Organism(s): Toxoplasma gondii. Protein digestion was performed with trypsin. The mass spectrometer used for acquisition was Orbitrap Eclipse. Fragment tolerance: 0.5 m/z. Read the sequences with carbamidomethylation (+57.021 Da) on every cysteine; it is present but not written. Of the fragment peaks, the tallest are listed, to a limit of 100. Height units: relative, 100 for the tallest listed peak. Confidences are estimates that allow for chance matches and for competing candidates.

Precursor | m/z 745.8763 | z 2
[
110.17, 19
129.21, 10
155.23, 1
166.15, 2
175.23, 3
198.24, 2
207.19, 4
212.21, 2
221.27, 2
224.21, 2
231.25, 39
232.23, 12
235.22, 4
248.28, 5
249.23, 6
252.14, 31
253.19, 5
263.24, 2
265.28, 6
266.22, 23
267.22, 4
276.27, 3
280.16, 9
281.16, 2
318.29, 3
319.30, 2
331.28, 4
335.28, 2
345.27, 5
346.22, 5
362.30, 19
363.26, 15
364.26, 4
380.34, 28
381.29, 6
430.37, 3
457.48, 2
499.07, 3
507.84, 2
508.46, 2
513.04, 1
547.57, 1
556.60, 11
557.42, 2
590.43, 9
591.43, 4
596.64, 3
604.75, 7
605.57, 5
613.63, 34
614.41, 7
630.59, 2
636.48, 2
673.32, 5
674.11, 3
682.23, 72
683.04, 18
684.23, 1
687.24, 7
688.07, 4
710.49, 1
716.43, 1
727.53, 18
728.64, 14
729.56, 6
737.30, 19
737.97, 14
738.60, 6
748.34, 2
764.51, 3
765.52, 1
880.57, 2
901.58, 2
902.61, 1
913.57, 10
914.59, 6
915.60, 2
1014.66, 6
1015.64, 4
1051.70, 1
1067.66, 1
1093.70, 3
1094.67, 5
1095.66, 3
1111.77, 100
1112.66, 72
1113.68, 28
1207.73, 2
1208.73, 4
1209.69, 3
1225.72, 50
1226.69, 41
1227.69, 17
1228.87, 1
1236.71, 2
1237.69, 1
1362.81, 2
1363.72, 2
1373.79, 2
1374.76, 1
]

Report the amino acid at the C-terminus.
Arginine [R].

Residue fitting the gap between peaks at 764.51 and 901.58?
Measured gap 137.07 versus residue mass 137.06: a match to histidine (H).

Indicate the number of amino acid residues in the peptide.
Number of residues: 12.

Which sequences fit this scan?
KHNPTWHCVVGR
Posterior probability: 99%

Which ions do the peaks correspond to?
110.17,imm. H
175.23,y_1
232.23,y_2
248.28,b_2-H2O
249.23,b_2-NH3
266.22,b_2
331.28,y_3
362.30,b_3-H2O
380.34,b_3
381.29,b_3 isotope
430.37,y_4
556.60,y_9++
590.43,y_5
591.43,y_5 isotope
613.63,y_10++
682.23,y_11++
727.53,y_6
737.30,precursor-H2O++
764.51,b_6
765.52,b_6 isotope
901.58,b_7
902.61,b_7 isotope
913.57,y_7
914.59,y_7 isotope
1014.66,y_8
1015.64,y_8 isotope
1093.70,y_9-H2O
1094.67,y_9-NH3
1095.66,y_9-NH3 isotope
1111.77,y_9
1112.66,y_9 isotope
1208.73,y_10-NH3
1209.69,y_10-NH3 isotope
1225.72,y_10
1226.69,y_10 isotope

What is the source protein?
Dynein light chain (TGME49_223000, A0A125YL67), residues 98 to 109.

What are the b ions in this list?
b2, b3, b6 and b7.